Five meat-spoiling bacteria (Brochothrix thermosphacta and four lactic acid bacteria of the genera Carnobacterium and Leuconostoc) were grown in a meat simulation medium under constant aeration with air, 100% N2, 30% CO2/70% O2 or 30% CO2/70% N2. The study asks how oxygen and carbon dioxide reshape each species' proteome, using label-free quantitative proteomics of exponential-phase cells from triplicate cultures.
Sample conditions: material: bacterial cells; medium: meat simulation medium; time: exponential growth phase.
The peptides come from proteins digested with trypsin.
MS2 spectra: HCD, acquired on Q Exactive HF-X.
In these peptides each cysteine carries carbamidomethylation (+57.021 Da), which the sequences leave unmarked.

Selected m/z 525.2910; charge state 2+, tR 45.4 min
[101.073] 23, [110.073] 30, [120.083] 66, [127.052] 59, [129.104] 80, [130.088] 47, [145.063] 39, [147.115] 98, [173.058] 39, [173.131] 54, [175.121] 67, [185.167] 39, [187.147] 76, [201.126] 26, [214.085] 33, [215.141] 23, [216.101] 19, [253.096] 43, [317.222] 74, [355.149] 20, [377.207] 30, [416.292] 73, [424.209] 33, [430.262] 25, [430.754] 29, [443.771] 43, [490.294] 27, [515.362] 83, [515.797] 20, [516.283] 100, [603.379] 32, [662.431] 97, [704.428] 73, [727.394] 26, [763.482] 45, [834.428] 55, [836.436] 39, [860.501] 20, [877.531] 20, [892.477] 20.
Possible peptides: {"GDNTFVVGIK": "99%"}
PTMs: none
Elemental formula: C47H76N12O15
Monoisotopic mass: 1048.5553 Da
Mass error: +11.6 ppm
Explained intensity: 52%
Bond coverage: 7 of 9
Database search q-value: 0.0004
Protein match: Threonine synthase (thrC, A0AAW9K2K4)
Labelled peaks: {"516.283": "parent-H2O++", "147.115": "y1+", "662.431": "y6+", "515.362": "y5+", "129.104": "y1-H2O+", "317.222": "y3+", "416.292": "y4+", "120.083": "imm F", "130.088": "y1-NH3+", "763.482": "y7+", "173.058": "b2+", "145.063": "a2+", "430.754": "y8-NH3++", "430.262": "y8-H2O++", "877.531": "y8+", "860.501": "y8-NH3+", "216.101": "internal-NT"}